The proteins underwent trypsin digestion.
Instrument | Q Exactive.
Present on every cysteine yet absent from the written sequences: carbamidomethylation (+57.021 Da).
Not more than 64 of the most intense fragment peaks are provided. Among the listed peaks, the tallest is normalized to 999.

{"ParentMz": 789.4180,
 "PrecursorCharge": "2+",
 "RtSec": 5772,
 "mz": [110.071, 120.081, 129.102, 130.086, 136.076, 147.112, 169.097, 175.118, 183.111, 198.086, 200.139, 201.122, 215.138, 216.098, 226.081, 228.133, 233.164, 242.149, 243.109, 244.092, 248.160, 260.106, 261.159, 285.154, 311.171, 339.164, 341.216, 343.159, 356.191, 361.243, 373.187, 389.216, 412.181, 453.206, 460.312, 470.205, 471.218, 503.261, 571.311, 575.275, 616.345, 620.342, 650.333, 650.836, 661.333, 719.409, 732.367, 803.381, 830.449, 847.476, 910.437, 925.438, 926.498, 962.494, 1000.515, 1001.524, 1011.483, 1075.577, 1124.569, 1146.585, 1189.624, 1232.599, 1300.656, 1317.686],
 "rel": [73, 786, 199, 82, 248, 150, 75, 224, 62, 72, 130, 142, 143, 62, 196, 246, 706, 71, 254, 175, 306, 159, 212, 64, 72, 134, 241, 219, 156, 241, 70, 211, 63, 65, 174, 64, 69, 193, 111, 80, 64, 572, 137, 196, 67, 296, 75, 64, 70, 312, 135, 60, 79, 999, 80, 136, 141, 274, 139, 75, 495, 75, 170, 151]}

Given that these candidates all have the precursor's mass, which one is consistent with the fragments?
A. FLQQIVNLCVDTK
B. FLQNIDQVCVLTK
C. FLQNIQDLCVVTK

It's B: FLQNIDQVCVLTK.

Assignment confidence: 99%
What each peak is:
147.112: y1
248.160: y2
361.243: y3
460.312: y4
620.342: y5
719.409: y6
847.476: y7
962.494: y8
1075.577: y9
1189.624: y10
1317.686: y11
261.159: b2
389.216: b3
503.261: b4
616.345: b5
129.102: y1-H2O
130.086: y1-NH3
830.449: y7-NH3
1300.656: y11-NH3
650.333: y11-H2O^2
650.836: y11-NH3^2
233.164: a2
200.139: int. NI-CO
215.138: int. LT
216.098: int. DQ-CO
228.133: int. NI
242.149: int. LQ
243.109: int. QN
244.092: int. DQ
260.106: int. VC
343.159: int. NID
356.191: int. LQN
373.187: int. CVL
471.218: int. QNID
120.081: imm(F)